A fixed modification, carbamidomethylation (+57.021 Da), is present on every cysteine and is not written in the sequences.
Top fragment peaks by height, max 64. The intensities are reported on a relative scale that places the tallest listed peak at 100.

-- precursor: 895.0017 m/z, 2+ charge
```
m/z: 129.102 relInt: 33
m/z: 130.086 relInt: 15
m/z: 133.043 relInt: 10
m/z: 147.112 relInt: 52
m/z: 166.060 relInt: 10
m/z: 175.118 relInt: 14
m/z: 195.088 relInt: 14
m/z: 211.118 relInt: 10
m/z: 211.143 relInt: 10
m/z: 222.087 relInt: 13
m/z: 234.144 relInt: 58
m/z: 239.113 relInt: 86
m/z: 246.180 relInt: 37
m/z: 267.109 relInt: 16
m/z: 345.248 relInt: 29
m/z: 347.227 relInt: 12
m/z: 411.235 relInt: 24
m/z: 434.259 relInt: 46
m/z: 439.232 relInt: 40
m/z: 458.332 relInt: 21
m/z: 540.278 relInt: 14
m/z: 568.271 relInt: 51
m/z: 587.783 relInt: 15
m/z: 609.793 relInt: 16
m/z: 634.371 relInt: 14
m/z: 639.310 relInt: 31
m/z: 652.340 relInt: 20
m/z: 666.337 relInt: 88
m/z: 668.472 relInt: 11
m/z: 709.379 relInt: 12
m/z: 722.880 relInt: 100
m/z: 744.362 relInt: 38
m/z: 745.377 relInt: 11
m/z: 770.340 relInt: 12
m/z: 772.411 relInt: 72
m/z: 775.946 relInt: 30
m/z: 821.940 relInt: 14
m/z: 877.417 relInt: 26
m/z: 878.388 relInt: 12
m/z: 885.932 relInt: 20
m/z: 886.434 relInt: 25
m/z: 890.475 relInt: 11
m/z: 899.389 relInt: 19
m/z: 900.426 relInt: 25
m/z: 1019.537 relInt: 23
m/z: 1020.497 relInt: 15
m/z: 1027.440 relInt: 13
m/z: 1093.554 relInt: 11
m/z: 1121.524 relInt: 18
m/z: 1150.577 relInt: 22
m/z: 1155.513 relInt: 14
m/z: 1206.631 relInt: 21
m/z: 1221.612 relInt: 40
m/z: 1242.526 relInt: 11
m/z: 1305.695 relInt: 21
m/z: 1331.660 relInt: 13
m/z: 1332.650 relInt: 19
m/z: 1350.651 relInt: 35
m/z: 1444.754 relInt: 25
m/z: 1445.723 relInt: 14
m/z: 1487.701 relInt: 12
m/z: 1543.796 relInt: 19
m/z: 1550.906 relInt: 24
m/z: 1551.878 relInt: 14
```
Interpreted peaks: y1-H2O = 129.102, y1-NH3 = 130.086, y1 = 147.112, a2 = 211.118, int PI = 211.143, b2 = 239.113, y2 = 246.180, y3 = 345.248, y4 = 458.332, b11++ = 609.793, b12++ = 666.337, y6 = 668.472, b13++ = 722.880, b14++ = 772.411, y14++ = 775.946, b15++ = 821.940, b9 = 1020.497, b10 = 1121.524, b12 = 1331.660, b13 = 1444.754, b14 = 1543.796, y14 = 1550.906
Peptide: THPGNRDLETPIIVVK - 0.99
Chemical formula: C79H133N23O24 | Calculated mass: 1787.9894 Da | Precursor error: -0.3 ppm | Backbone bonds with an ion: 8 of 15 | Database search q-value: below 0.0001 | Source protein: Villin-1 (Vil1, Q62468)

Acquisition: Origin (species): Mus musculus. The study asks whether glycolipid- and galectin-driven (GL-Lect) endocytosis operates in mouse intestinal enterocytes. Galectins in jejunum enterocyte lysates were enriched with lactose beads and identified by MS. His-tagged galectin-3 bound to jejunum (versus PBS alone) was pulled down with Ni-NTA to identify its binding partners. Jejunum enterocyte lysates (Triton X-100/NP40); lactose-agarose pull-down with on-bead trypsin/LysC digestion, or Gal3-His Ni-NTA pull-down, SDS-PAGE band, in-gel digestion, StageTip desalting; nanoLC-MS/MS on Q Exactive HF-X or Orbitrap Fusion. For digestion, trypsin was used. Note that fragmentation was by HCD.